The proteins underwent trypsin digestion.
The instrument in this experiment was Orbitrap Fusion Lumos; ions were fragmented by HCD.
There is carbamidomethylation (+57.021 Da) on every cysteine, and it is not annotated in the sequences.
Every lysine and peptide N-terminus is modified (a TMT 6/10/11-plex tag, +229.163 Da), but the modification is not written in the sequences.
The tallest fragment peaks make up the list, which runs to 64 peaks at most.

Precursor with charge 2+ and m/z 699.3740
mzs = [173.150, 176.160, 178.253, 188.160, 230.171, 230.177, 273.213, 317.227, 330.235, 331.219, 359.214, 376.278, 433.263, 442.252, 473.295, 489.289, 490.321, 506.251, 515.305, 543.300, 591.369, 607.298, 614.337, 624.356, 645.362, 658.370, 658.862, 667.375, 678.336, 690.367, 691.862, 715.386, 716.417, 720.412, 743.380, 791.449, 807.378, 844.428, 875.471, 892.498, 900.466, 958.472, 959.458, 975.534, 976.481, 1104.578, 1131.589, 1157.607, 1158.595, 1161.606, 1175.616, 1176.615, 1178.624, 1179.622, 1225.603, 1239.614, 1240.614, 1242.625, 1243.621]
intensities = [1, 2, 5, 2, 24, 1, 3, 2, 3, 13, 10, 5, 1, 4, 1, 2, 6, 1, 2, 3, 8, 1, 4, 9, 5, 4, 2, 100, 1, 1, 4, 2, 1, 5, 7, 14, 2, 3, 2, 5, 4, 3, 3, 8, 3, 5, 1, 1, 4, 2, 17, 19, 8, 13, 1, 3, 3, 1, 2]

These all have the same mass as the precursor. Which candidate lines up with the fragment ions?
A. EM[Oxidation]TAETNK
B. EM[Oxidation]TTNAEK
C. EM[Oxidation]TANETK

A, i.e. EM[Oxidation]TAETNK. The b and y ion matches total 11 for A, 6 for B and 8 for C.

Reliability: 99%
Explained peaks: y1 (376.278), y2 (490.321), y3 (591.369), y4 (720.412), y5 (791.449), y6 (892.498), b1 (359.214), b2 (506.251), b3 (607.298), b4 (678.336), b5 (807.378), y2-NH3 (473.295), y6-NH3 (875.471), y7-CH4SO (975.534), b2-CH4SO (442.252), b3-CH4SO (543.300), b4-CH4SO (614.337), b5-CH4SO (743.380), b6-CH4SO (844.428), b7-CH4SO (958.472), a1 (331.219), prec-CH4SO²⁺ (667.375), prec-H2O²⁺ (690.367), tag ion (230.171)